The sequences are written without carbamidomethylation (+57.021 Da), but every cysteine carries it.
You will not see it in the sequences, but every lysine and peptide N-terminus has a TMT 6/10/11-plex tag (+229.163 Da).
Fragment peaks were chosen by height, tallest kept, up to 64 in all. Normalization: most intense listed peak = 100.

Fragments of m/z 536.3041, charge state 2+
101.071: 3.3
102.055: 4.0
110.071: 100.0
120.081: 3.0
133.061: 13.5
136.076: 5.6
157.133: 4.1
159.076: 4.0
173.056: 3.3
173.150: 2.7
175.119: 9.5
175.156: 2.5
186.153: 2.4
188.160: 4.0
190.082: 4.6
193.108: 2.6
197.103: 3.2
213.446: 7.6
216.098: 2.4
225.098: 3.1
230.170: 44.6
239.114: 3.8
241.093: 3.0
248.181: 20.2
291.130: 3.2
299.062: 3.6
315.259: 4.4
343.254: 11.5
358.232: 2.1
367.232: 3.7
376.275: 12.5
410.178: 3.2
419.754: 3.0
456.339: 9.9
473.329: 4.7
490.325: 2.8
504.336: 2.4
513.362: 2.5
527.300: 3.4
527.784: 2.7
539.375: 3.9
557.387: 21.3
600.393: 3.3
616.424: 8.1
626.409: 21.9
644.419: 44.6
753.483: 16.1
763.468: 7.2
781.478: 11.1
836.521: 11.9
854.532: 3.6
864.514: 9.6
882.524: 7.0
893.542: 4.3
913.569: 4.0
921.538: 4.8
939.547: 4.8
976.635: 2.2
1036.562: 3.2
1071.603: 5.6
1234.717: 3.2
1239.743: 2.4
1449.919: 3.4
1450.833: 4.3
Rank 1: LLTSHTGN (secure, 99%)
PTMs: only the fixed ones | Elemental formula: C43[13C]4H79N12[15N]O15 | Theoretical neutral mass: 1070.5923 Da | Precursor mass error: +1.2 ppm | Explained intensity: 71% | Backbone bonds with an ion: 7 of 7 | Organism: Homo sapiens | Precursor neutral mass: 1070.594 Da | Order taken from the database: none
Fragment assignments: imm. H 110.071, y1 133.061, internal TG 159.076, y2-NH3 173.056, y2 190.082, internal SH-CO 197.103, internal SH 225.098, tag ion 230.170, internal HT 239.114, y3 291.130, a1 315.259, b1 343.254, y4-H2O 410.178, b2 456.339, precursor-H2O²⁺ 527.300, b3-H2O 539.375, b3 557.387, a4 616.424, b4-H2O 626.409, b4 644.419, a5 753.483, b5-H2O 763.468, b5 781.478, a6 854.532, b6-H2O 864.514, b6 882.524, b7-H2O 921.538, b7 939.547, precursor 1071.603

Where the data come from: The sample under study is from Homo sapiens. Sample details: material: esophageal biopsy; multiplexed: Barrett's esophagus, paired adjacent normal and non-Barrett's control biopsies. Digestion: trypsin. Note that the instrument was Q Exactive HF-X. The software merged each recognised isotope cluster into one peak at charge 1.